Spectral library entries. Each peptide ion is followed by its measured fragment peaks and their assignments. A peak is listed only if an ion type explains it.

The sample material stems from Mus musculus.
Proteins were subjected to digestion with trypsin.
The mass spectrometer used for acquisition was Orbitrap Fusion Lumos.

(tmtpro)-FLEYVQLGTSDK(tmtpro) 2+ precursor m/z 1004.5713
305.213 378 tag ion
424.293 351 a1
451.320 537 y1
452.285 944 b1
565.370 473 b2
566.348 244 y2
694.414 999 b3
811.447 424 y5
829.480 280 a4
857.474 766 b4
956.538 555 b5
Confidence: very strong, 99%

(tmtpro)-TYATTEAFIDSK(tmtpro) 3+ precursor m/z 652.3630
102.055 285 immonium E
120.081 999 immonium F
136.076 284 immonium Y
213.089 67 int. TE-H2O
219.116 47 int. AF
229.120 45 int. ID
231.099 93 int. TE
302.136 41 int. TEA
305.217 230 tag ion
406.264 211 b1
451.323 311 y1
520.340 40 y2-H2O
538.356 441 y2
541.334 66 a2
569.329 633 b2
612.369 62 a3
635.372 78 y3-H2O
640.366 612 b3
723.404 238 b4-H2O
741.411 347 b4
766.468 157 y4
824.449 348 b5-H2O
842.463 162 b5
953.504 73 b6-H2O
971.513 188 b6
1042.554 188 b7
Confidence: very strong, 99%

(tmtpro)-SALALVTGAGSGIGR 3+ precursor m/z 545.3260
112.088 56 immonium R-NH3
158.094 62 y1-NH3
159.077 65 int. TG
175.120 202 y1
183.113 36 int. VT-H2O
201.124 50 int. VT
305.217 187 tag ion
392.248 39 b1
402.247 59 y4
463.285 186 b2
489.279 82 y5
548.378 59 a3
576.369 491 b3
617.344 101 y7
619.410 42 a4
647.408 999 b4
674.357 328 y8
760.491 408 b5
775.406 379 y9
856.467 46 y10-H2O
874.485 95 y10
Confidence: very strong, 99%

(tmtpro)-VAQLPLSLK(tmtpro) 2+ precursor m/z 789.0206
183.151 41 int. LP-CO
200.104 60 int. AQ
211.146 31 int. LP
280.167 35 int. PLS-H2O
298.178 55 int. PLS
305.216 306 tag ion
376.290 320 a1
404.285 541 b1
411.263 36 int. LPLS
447.327 39 a2
451.322 413 y1
475.322 401 b2
564.409 142 y2
575.387 193 a3
603.381 999 b3
651.438 325 y3
688.470 175 a4
716.465 633 b4
764.528 72 y4
813.518 25 b5
843.565 52 y5-H2O
861.576 841 y5
974.660 140 y6
1013.629 81 b7
1102.725 41 y7
1173.756 84 y8
Confidence: very strong, 99%

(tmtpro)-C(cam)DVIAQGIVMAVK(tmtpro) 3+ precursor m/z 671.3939
101.072 78 immonium Q
104.054 56 immonium M
186.088 116 int. QG
200.104 113 int. AQ
203.087 47 int. MA
203.122 54 int. VM-CO
231.118 62 int. VM
257.127 94 int. AQG
305.216 100 tag ion
451.323 667 y1
550.392 430 y2
580.273 378 b2
621.429 359 y3
679.344 999 b3
752.474 194 y4
792.429 590 b4
851.537 125 y5
863.471 378 b5
991.522 103 b6
1048.551 372 b7
Confidence: very strong, 99%